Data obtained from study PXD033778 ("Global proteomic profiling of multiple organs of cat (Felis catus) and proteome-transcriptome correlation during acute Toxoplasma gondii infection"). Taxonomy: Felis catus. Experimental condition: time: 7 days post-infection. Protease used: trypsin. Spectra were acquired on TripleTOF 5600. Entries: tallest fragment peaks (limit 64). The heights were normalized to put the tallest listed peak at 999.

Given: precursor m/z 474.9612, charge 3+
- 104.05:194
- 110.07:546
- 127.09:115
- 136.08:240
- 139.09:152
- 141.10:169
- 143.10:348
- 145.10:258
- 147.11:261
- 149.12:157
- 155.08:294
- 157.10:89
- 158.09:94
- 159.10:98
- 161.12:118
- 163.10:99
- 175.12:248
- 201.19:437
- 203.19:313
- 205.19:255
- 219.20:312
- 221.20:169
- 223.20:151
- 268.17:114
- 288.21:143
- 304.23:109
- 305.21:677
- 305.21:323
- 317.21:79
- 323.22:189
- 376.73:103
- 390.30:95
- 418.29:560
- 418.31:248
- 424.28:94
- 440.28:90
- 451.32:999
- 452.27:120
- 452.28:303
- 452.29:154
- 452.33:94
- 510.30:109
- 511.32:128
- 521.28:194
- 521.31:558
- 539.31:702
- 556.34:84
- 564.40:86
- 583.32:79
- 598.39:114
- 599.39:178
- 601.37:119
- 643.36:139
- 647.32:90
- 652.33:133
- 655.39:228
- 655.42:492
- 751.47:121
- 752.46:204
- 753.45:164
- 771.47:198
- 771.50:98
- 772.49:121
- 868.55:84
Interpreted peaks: imm H 110.07; y1-17 158.09; y1 175.12; y2 288.21; cleaved tag 305.21; a1 390.30; b1 418.29; y5 601.37; y7-18 753.45; y7 771.47
Suggested sequence: (itraq8)-LHPGLLEALR (near certain)
Mods: an iTRAQ 8-plex tag on the N-terminus
Error: -3.1 ppm
Explained intensity: 20%
Cleavages seen: 5 of 9
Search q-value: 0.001
Protein: Torsin-1A C-terminal domain-containing protein (TOR3A, A0ABI7WAF0)
Location: 388-397
Taxon: Felis catus